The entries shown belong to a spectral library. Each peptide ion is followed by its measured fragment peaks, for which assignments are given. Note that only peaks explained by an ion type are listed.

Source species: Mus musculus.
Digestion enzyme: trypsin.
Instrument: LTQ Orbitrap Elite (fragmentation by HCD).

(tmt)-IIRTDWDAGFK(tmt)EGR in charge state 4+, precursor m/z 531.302
112.087 26 imm. R-NH3
120.081 62 imm. F
158.093 22 y1-NH3
159.092 79 imm. W
175.119 43 y1
215.114 9 y2-NH3
230.171 100 intact tag
232.141 59 y2
306.724 12 b3^2
315.260 15 a1
343.254 44 b1
361.184 9 y3
414.762 81 b5^2
456.340 24 b2
461.769 14 y6^2
497.289 64 y7^2
554.802 29 y8^2
565.315 48 b7^2
595.414 17 b3-NH3
629.345 18 b9^2
647.842 30 y9^2
811.492 24 b5-NH3
Conf.: 99%

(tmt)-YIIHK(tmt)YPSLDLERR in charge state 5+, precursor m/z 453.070
110.071 89 imm. H
112.087 6 imm. R-NH3
136.076 20 imm. Y
157.098 5 int(PS-CO)
166.114 6 y2^2
175.119 20 y1
185.092 6 int(PS)
230.171 100 intact tag
287.177 21 y4^2
331.221 5 y2
365.239 10 a1
371.912 5 b5^3
378.735 5 b4^2
393.234 40 b1
413.204 5 int(PSLD)
443.236 6 y3-NH3
444.749 10 y7^2
478.325 9 a2
493.276 30 y8^2
502.627 6 y10^3
506.319 50 b2
521.330 6 int(K(tmt)Y)
548.313 4 y11^3
556.322 4 y4-NH3
574.808 5 y9^2
591.408 5 a3
601.364 4 b11^3
619.403 44 b3
671.348 6 y5-NH3
871.466 9 y7-NH3
Conf.: 99%